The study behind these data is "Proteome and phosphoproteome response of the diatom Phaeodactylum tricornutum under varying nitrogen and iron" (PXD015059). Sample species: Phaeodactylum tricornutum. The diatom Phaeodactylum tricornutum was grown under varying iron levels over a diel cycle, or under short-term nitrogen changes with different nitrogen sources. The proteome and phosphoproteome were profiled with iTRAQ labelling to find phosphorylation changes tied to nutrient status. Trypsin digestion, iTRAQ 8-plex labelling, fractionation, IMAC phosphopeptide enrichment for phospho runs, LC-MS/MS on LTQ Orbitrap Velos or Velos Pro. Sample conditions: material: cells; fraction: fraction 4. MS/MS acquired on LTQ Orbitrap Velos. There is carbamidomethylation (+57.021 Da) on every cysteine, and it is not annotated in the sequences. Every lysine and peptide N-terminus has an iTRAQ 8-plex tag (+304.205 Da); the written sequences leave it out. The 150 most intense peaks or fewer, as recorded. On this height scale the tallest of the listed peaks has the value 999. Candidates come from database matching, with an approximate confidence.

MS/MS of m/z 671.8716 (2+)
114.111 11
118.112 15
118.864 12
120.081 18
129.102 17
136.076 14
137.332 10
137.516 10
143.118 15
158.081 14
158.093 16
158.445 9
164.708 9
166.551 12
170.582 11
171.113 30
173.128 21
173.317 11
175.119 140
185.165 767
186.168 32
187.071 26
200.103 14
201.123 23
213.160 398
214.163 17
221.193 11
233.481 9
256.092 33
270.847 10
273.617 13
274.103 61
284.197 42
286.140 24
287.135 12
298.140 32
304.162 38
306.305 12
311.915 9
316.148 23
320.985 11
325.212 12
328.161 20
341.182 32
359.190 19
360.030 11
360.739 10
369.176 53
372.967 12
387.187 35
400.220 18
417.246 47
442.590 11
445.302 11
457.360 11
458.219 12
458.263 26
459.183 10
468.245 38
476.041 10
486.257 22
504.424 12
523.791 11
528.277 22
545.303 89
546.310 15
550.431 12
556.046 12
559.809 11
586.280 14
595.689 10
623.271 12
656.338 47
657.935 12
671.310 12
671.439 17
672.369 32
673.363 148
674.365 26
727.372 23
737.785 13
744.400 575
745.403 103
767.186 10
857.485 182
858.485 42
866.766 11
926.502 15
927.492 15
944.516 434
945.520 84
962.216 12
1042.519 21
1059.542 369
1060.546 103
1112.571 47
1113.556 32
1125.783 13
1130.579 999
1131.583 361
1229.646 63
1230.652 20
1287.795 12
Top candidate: FFAQAGLER
Conf.: high
Calculated monoisotopic mass: 1341.7348 Da
Precursor mass error: -4.6 ppm
Intensity explained: 18%
Bond coverage: 5 of 8
Precursor neutral mass: 1341.729 Da
Residues whose order the peaks leave open: F1-F2, A3-Q4, A5-G6
Fragment matches: reporter at 114.111 | reporter at 118.112 | y1-NH3 at 158.093 | y1 at 175.119 | y2-NH3 at 287.135 | y2 at 304.162 | y3-NH3 at 400.220 | y3 at 417.246 | y5-NH3 at 528.277 | y5 at 545.303 | y5 isotope at 546.310 | y6-NH3 at 656.338 | y7-NH3 at 727.372 | y7 at 744.400 | y7 isotope at 745.403 | b6 at 926.502 | b6 isotope at 927.492